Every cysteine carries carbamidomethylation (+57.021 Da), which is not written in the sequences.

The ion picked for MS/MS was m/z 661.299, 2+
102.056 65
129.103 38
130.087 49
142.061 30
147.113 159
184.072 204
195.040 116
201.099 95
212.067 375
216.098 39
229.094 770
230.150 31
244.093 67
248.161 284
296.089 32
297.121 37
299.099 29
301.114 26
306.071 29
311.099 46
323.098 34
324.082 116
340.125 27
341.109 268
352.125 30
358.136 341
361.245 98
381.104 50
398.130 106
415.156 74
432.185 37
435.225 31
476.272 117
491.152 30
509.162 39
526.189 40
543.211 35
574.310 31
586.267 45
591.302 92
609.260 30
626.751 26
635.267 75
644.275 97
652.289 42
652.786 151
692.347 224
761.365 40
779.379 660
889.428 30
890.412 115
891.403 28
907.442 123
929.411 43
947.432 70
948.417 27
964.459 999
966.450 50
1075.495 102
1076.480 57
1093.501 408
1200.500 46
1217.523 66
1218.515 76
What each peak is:
m/z 964.459: y9
m/z 229.094: b2
m/z 779.379: y7
m/z 1093.501: y10
m/z 212.067: b2-17
m/z 358.136: b3
m/z 248.161: y2
m/z 341.109: b3-17
m/z 692.347: y6
m/z 147.113: y1
m/z 652.786: prec-17^2
m/z 907.442: y8
m/z 476.272: y4
m/z 890.412: y8-17
m/z 398.130: b4-17
m/z 1075.495: y10-18
m/z 361.245: y3
m/z 201.099: a2
m/z 591.302: y5
m/z 415.156: b4
m/z 947.432: y9-17
m/z 244.093: int NE
m/z 102.056: E immonium
m/z 1076.480: y10-17
m/z 130.087: y1-17
m/z 652.289: prec-18^2
m/z 526.189: b5-17
m/z 761.365: y7-18
m/z 216.098: int QS
m/z 129.103: y1-18
m/z 543.211: b5
m/z 230.150: y2-18
m/z 889.428: y8-18
m/z 340.125: b3-18
m/z 301.114: int NEG
Proposed peptides:
1) NNEGQSTDDITK, probability 99%
Theoretical neutral mass: 1320.5794 Da; Share of listed intensity explained: 80%; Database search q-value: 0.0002; Source protein: Cell division control protein 73 (CDC73, Q06697); Position in protein: 22-33; Species: Saccharomyces cerevisiae; Neutral mass: 1320.583 Da

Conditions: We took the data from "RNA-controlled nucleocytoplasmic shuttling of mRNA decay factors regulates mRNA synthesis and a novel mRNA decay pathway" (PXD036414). Sample source (organism): Saccharomyces cerevisiae. FLAG-tagged Xrn1 interactome affinity purified from yeast, separated by SDS-PAGE, in-gel trypsin digestion, LC-MS/MS on Q Exactive. Sample details: treatment: anti-FLAG pull-down (bait Xrn1-FLAG); extract: SDS-PAGE in-gel tryptic digest. Cleavage enzyme: trypsin. Data were collected with HCD fragmentation on Q Exactive.